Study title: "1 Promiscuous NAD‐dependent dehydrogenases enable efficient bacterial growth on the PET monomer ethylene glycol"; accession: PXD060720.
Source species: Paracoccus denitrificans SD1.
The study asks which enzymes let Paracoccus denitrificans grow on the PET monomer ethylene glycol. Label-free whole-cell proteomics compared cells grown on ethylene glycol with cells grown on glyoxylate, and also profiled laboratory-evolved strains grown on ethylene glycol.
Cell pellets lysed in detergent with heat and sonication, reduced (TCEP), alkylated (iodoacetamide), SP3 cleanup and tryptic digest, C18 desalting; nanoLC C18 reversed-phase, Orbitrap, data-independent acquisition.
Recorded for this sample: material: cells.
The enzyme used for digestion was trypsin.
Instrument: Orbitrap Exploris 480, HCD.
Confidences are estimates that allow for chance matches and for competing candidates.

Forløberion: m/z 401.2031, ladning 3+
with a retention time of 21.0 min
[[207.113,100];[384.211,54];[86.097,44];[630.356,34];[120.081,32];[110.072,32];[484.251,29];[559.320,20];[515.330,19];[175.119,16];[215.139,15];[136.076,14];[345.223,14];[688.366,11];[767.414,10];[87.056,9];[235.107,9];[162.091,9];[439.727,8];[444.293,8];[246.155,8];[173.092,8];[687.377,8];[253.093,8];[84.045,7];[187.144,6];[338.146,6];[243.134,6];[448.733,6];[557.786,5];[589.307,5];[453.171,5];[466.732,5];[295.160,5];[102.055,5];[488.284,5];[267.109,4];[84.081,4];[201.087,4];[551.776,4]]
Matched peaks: Imm-E-H2O 84.045, Imm-E 102.055, Imm-H 110.072, Imm-F 120.081, internal-AE-CO 173.092, y1 175.119, internal-AE 201.087, a2 207.113, b2 235.107, y2 246.155, internal-HD 253.093, internal-EH 267.109, internal-AEH 338.146, y3 345.223, y7²⁺ 384.211, y8-H2O²⁺ 439.727, y4 444.293, y8²⁺ 448.733, internal-AEHD 453.171, y9²⁺ 484.251, y5 515.330, y10²⁺ 557.786, y6 630.356, y7 767.414
ID: SFAEHDAVVAR (0.99)
Mods: none
Calculated mass: 1200.5887 Da
Intensity explained: 72%
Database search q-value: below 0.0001
Protein match: Transcriptional regulator, GntR family (Pden_1722, A1B2S5)
Position in protein: 173-183
Taxon: Paracoccus denitrificans
Precursor neutral mass: 1200.587 Da
Order taken from the database: none